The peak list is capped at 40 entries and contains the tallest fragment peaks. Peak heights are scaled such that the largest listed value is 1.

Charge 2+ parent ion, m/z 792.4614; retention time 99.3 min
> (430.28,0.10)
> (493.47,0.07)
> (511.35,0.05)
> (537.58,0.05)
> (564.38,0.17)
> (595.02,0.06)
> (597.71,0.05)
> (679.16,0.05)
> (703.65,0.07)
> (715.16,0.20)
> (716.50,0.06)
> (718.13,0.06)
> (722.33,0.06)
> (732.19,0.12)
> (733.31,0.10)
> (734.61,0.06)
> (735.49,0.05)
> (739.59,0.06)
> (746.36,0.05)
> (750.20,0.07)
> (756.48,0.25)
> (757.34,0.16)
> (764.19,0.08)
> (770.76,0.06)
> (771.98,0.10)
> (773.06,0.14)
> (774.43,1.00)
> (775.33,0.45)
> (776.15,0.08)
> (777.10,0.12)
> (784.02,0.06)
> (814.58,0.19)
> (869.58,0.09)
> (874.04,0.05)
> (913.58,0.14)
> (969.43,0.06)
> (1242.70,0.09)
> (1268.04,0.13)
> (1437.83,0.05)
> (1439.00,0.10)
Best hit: DLLSELVVDAVLAVK, 0.90
Calculated mass: 1582.9182 Da
Precursor mass error: -6.3 ppm
Matched intensity: 18%
Bond coverage: 6 of 14
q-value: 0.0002
Source protein: Thermosome subunit 1 (cct1, O30561)
Location: 174-188
Protein's organism: Haloferax volcanii
Order not fixed by the main ion series: D1-L3, S4-L6, D9-V11, L12-V14
Fragment assignments: 430.28 (y(4)); 715.16 (y(7)); 814.58 (y(8)); 913.58 (y(9)); 1242.70 (y(12)); 869.58 (b(8)); 1437.83 (b(14)); 511.35 (y(5)-H2O)

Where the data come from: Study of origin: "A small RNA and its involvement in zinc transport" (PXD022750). The biological material was derived from Haloferax volcanii. The protease here was trypsin. Mass spectrometer LTQ Orbitrap Velos, fragmentation CID. Fragment masses are of low resolution, good to about 0.5 m/z.